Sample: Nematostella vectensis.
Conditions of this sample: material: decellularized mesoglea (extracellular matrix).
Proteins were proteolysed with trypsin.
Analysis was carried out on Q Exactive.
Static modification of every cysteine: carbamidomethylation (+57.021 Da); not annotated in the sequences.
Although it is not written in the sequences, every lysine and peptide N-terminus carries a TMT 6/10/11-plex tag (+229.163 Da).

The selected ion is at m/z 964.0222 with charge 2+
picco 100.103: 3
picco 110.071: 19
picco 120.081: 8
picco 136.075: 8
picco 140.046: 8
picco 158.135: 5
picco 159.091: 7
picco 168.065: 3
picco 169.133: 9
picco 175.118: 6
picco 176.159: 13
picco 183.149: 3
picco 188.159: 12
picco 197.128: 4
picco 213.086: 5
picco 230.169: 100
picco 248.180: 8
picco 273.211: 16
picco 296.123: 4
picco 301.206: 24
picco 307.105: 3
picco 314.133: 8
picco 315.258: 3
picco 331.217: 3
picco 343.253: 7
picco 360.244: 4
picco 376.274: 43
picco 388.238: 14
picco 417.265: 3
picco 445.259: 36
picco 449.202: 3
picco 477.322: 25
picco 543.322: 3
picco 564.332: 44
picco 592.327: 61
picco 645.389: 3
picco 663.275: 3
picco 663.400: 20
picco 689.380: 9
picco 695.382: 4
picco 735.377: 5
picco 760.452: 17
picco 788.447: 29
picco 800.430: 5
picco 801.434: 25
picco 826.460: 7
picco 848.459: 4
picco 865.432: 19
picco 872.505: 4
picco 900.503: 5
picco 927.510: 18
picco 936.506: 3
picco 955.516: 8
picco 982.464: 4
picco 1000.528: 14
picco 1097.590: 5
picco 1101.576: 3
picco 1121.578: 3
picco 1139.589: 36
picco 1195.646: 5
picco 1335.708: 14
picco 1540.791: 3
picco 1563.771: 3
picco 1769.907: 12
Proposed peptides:
- ASGFPVPDTYWTK	0.99
Molecular formula: C86[13C]8H137N17[15N]2O24 | Calculated monoisotopic mass: 1926.0293 Da | Precursor mass error: +0.3 ppm | Explained intensity: 73% | Protein match: Uncharacterized protein (NEMVEDRAFT_v1g213259, A7SJL2) | Neutral mass: 1926.030 Da
Matched peaks: 230.17: intact tag, 592.33: b4, 564.33: a4, 376.27: y1, 445.26: b3, 1139.59: y7, 788.45: b6, 477.32: y2, 301.21: b1, 663.40: y3, 927.51: y5, 760.45: a6, 273.21: a1, 388.24: b2, 1335.71: y9, 1000.53: b8, 689.38: b5, 169.13: int PV-CO, 136.08: Y immonium, 314.13: int PDT, 120.08: F immonium, 159.09: W immonium, 826.46: y4, 213.09: int PD, 360.24: a2, 197.13: int PV, 296.12: int PDT-H2O, 663.28: int PDTYW, 1121.58: y7-H2O, 417.27: a3, 1101.58: b9, 645.39: y3-H2O